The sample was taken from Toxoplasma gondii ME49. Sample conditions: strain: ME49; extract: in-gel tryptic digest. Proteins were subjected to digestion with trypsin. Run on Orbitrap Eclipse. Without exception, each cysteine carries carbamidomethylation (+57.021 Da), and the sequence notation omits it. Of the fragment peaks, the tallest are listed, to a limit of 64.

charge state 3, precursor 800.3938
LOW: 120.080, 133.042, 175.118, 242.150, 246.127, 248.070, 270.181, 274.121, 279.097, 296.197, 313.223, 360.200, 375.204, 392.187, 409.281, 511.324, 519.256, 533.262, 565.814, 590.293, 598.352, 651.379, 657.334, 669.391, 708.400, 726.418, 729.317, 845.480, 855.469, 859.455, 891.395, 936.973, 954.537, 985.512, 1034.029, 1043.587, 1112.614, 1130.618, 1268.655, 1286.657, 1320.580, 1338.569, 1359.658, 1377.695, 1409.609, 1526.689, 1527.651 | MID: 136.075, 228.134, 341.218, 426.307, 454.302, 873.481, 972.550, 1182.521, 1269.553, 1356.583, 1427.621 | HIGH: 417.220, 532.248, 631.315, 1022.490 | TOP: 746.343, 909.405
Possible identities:
1) AGVLLGSAGFVASSCLYDVDGGQR, 0.99
Modifications: only the fixed ones
Calculated monoisotopic mass: 2398.1587 Da
Intensity explained: 90%
Bonds covered: 20 of 23
Source protein: Prohibitin (TGME49_243950, A0A125YRG3)
Location: 12-35
Species: Toxoplasma gondii
Precursor neutral mass: 2398.160 Da
Stretches of unproven order: A1-V3, G22-Q23
Peaks accounted for:
y8: 909.405
y7: 746.343
y4: 417.220
y5: 532.248
y6: 631.315
y9: 1022.490
b3: 228.134
y12: 1356.583
b4: 341.218
y10: 1182.521
y13: 1427.621
y11: 1269.553
b11: 972.550
b10: 873.481
b5: 454.302
immonium Y: 136.075
a5: 426.307
a4: 313.223
b12: 1043.587
immonium C(cam): 133.042
y1: 175.118
immonium F: 120.080
b11-H2O: 954.537
y14: 1526.689
b10-H2O: 855.469
b9: 726.418
b13: 1130.618
b8-H2O: 651.379
b8: 669.391
internal YD: 279.097
y3: 360.200
y8-H2O: 891.395
y13-H2O: 1409.609
internal CL-CO: 246.127
internal SC: 248.070
b9-H2O: 708.400
y7-NH3: 729.317
internal AGFV: 375.204
internal GVL: 270.181
b6: 511.324
y12-H2O: 1338.569
internal CL: 274.121
b7: 598.352
b13-H2O: 1112.614